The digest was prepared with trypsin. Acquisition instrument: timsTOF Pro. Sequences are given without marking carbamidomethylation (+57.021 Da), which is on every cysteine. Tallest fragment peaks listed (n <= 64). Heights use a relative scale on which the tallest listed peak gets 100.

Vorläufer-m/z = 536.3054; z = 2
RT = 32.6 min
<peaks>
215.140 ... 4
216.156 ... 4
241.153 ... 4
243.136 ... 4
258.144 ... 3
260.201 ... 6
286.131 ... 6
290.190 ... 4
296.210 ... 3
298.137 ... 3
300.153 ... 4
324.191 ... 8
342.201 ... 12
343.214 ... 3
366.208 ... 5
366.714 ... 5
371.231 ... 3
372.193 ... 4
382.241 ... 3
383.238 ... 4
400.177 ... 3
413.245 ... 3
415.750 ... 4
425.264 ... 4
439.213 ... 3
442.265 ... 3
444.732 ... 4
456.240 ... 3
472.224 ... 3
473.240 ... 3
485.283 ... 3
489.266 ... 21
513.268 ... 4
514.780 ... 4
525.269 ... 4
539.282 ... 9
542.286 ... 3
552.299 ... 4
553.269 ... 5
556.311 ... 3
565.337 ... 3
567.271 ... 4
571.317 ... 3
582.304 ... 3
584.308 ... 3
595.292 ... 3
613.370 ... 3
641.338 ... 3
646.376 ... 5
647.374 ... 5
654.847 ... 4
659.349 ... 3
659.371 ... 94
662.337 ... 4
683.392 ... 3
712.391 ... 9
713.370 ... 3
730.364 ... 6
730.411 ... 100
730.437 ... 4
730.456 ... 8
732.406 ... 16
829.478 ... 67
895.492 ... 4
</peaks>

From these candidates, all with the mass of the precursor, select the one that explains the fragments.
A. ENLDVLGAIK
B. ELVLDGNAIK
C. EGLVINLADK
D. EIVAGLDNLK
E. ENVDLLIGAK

EIVAGLDNLK (D).

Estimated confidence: 99%
Matched peaks: {"215.140": "a2", "243.136": "b2", "260.201": "y2", "324.191": "b3-H2O", "342.201": "b3", "413.245": "b4", "489.266": "y4", "565.337": "b6-H2O", "659.371": "y6", "712.391": "y7-H2O", "713.370": "y7-NH3", "730.411": "y7", "829.478": "y8"}